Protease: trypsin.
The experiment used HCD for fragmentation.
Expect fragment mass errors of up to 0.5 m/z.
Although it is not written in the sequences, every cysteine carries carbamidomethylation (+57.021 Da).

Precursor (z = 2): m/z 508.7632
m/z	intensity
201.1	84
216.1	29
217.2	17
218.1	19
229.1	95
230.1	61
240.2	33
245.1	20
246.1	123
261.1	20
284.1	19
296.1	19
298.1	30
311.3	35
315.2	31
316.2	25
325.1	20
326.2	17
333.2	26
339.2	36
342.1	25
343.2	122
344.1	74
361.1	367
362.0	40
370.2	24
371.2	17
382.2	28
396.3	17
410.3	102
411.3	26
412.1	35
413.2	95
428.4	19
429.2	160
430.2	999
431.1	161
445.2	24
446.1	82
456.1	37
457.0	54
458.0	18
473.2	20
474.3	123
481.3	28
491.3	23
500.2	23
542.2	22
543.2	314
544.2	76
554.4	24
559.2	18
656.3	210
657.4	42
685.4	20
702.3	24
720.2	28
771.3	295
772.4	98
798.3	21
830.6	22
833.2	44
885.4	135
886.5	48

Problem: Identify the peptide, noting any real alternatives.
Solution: MNDLIPSAR (99%)

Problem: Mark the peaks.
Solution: 229.1 y2-NH3 or b2-NH3; 246.1 y2 or b2; 343.2 b3-H2O; 361.1 b3; 362.0 b3 13C; 412.1 y4-H2O; 413.2 y4-NH3; 430.2 y4; 431.1 y4 13C; 446.1 a4; 456.1 b4-H2O; 474.3 b4; 543.2 y5; 544.2 y5 13C; 656.3 y6; 657.4 y6 13C; 771.3 b7 or y7; 885.4 y8; 886.5 y8 13C

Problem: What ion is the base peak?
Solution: Ion y4 is the peak at m/z 430.2: the last 4 residues (PSAR), charge 1+.

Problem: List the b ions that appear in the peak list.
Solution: b3 and b4.

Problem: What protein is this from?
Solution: Phosphate import ATP-binding protein PstB 2 (pstB2, P46341), residues 71 to 79.

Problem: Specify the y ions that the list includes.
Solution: y4, y5, y6 and y8.